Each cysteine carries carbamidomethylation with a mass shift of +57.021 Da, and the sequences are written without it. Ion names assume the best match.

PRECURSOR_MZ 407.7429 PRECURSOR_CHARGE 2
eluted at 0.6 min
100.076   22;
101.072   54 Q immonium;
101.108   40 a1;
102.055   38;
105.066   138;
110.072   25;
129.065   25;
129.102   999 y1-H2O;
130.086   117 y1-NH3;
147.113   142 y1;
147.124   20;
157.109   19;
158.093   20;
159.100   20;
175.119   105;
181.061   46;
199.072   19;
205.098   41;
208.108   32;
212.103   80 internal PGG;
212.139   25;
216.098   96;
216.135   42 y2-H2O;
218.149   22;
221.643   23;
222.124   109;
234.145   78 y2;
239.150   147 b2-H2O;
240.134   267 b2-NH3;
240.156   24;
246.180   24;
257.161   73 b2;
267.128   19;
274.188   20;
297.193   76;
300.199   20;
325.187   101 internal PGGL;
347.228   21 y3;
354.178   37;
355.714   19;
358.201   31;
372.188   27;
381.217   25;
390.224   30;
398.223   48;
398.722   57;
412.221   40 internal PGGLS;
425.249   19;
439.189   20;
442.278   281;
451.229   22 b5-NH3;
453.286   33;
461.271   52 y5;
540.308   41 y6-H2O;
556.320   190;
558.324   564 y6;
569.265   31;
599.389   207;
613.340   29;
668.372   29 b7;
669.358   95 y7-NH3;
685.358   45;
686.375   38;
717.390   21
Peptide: KQPGGLSK (99%)
Formula: C35H63N11O11 | Theoretical neutral mass: 813.4709 Da | Matched intensity: 58% | Precursor neutral mass: 813.471 Da | Order not shown by the fragments: K1-Q2

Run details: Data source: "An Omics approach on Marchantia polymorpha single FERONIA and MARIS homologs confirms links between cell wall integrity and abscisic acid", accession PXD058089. Sample organism: Marchantia polymorpha. The sample: run type: fraction series; material: thallus with rhizoids; pooled conditions: Tak-1, Tak-2, Mpfer-1, Mpmri-1; extract: strong cation exchange fractionation; fraction: SCX fraction 8. The digesting enzyme was trypsin. Data were collected with HCD fragmentation on Q Exactive Plus.